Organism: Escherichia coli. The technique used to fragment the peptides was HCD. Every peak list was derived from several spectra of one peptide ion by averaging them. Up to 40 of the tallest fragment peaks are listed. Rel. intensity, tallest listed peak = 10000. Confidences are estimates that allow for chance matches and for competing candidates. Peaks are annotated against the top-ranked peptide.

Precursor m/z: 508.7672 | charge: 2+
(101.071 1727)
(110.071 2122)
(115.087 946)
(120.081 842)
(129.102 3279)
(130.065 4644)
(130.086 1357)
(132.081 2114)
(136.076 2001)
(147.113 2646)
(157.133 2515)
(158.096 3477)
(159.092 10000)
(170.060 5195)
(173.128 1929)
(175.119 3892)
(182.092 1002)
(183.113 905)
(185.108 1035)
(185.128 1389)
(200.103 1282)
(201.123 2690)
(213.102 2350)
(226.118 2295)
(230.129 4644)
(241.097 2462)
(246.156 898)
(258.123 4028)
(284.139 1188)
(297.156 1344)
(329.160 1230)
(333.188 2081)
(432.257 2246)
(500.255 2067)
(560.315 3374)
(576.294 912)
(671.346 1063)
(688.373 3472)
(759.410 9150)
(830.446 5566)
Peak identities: 175.12 is y1, 246.16 is y2, 333.19 is y3, 432.26 is y4, 560.32 is y5, 688.37 is y6, 759.41 is y7, 830.45 is y8, 258.12 is b2, 329.16 is b3, 671.35 is y6-NH3, 230.13 is a2, 500.26 is prec-NH3++, 200.10 is internal-AQ, 101.07 is imm. Q, 159.09 is imm. W
Matches: {"WAAQQVSAR": 0.99}
PTMs: none; Calculated mass: 1015.5199 Da; From protein: Lipopolysaccharide glucosyltransferase WaaO (waaO, P27128); Residues: 194-202; Protein's organism: Escherichia coli